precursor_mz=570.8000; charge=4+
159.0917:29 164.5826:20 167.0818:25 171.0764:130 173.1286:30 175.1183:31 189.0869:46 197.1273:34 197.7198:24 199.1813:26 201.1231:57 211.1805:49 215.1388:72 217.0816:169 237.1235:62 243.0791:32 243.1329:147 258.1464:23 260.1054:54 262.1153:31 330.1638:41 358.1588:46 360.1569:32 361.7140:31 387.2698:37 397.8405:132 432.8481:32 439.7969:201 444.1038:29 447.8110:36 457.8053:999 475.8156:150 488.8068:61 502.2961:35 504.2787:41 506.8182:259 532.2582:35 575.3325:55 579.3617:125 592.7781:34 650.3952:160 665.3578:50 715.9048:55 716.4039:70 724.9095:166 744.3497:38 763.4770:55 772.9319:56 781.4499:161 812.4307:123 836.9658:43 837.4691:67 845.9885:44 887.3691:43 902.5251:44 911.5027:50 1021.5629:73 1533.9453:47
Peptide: TDLEMQ(deam)IEGLKEELAYLRK (confidence 0.98)
Mods: deamidation on Q6 | Calculated mass: 2279.1719 Da | Bond coverage: 11 of 18 | Measured neutral mass: 2279.171 Da
Interpreted peaks: 189.0869 is a2 | 217.0816 is b2 | 330.1638 is b3 | 358.1588 is internal DLE | 575.3325 is y9^2 | 579.3617 is y4 | 650.3952 is y5 | 715.9048 is y12-H2O^2 | 716.4039 is y12-NH3^2 | 724.9095 is y12^2 | 763.4770 is y6 | 772.9319 is y13-NH3^2 | 781.4499 is y13^2 | 836.9658 is y14-H2O^2 | 837.4691 is y14-NH3^2 | 845.9885 is y14^2 | 911.5027 is y15^2 | 1021.5629 is y8

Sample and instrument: Sample source (organism): Homo sapiens. Sample details: material: monocyte culture supernatant (secretome); method: SDS-PAGE in-gel digest, nanoLC-MS/MS Q Exactive HCD, label-free. Protease: trypsin. Fragmentation used: HCD.